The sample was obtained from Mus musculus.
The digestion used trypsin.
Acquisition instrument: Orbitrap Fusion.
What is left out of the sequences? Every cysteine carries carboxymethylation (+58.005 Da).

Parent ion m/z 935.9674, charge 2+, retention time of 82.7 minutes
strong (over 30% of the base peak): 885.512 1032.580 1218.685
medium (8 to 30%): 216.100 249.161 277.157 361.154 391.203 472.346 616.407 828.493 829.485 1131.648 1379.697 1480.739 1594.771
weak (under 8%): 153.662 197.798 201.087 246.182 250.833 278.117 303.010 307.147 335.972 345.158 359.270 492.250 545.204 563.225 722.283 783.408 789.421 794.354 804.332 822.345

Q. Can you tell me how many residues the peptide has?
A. Length: 17 residues.

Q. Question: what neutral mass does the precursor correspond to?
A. The calculation (m/z − 1.00728) × 2 returns 1869.920 Da.

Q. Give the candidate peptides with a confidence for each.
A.
1. LYNTCSVFGPDGSLLVK 0.99

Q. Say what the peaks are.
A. internal NT 216.100; y2 246.182; a2 249.161; b2 277.157; internal YN 278.117; y3 359.270; b3 391.203; y4 472.346; b4 492.250; y6 616.407; b6-H2O 722.283; b7-NH3 822.345; y8 828.493; y9 885.512; y10 1032.580; y11 1131.648; y12 1218.685; y13 1379.697; y14 1480.739; y15 1594.771

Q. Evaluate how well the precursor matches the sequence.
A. m/z (calc) = 935.9664; error = +1.1 ppm.

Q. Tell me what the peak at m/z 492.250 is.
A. At m/z 492.250 the ion is b4, which denotes the first 4 residues (LYNT), charge 1+.